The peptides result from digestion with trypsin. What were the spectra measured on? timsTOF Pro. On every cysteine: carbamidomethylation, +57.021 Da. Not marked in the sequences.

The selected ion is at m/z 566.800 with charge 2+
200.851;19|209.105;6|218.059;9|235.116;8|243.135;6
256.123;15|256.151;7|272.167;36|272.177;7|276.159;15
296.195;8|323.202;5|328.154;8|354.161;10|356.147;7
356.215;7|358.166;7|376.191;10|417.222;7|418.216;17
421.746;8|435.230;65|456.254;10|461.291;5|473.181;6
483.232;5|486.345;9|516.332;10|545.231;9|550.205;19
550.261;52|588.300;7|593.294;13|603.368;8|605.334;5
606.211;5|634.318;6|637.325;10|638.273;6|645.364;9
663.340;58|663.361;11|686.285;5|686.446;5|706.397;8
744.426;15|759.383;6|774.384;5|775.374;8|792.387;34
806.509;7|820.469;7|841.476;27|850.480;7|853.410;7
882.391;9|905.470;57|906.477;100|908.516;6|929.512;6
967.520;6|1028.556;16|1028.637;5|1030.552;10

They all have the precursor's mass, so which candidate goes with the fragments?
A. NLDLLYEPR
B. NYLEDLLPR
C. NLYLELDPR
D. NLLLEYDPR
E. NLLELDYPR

Best fit: E
Matching the b and y ions to the spectrum gives 3 for A, 1 for B, 2 for C, 4 for D and 6 for E.

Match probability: 0.99
Fragment ions:
y2 272.17
b3-H2O 323.20
LLE internal 356.22
y3-H2O 417.22
y3-NH3 418.22
y3 435.23
y4 550.26
y5 663.34
y6-H2O 774.38
y6-NH3 775.37
y6 792.39
y7 905.47